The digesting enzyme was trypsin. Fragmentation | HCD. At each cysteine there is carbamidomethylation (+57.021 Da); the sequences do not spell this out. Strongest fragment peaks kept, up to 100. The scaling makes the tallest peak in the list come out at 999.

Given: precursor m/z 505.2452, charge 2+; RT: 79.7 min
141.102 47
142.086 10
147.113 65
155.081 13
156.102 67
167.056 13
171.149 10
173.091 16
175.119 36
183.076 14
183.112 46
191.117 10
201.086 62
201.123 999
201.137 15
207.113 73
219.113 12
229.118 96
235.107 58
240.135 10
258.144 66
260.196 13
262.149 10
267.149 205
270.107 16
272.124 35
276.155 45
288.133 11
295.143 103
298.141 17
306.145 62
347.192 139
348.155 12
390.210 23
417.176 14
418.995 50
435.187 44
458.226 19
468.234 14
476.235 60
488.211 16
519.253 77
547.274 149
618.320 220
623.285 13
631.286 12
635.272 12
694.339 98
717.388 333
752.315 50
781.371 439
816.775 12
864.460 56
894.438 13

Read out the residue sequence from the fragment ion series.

The precursor has m/z 505.2452 and charge 2+, which gives a neutral mass of 1008.476 Da.

y-ion ladder, read starting at the C-terminus, from H2O plus a proton (19.018):
y1 147.113: +128.095 = K
y2 276.155: +129.042 = E
y3 347.192: +71.037 = A
y4 476.235: +129.043 = E
y5 547.274: +71.039 = A
y6 694.339: +147.065 = F
y7 781.371: +87.032 = S
Last y ion to whole peptide (MH+): 228.11 = a gap (could be D + L/I, or E + V, or M + P, in either order)

So far the sequence reads <228.11>SFAEAEK, with masses in place of the unread parts.

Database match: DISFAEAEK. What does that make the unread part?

DI weighs 228.111, for the gap of 228.11.
Calculated mass 1008.476 Da; observed 1008.476 Da.

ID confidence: 99%
Fragment matches:
147.113,y1
173.091,internal AE-CO
183.076,internal AE-H2O
191.117,internal FA-CO
201.086,internal AE
201.123,a2
207.113,internal SF-CO
219.113,internal FA
229.118,b2
235.107,internal SF
258.144,y2-H2O
272.124,internal AEA
276.155,y2
288.133,internal SFA-H2O
298.141,b3-H2O
306.145,internal SFA
347.192,y3
348.155,internal FAE
435.187,internal SFAE
458.226,y4-H2O
476.235,y4
547.274,y5
694.339,y6
781.371,y7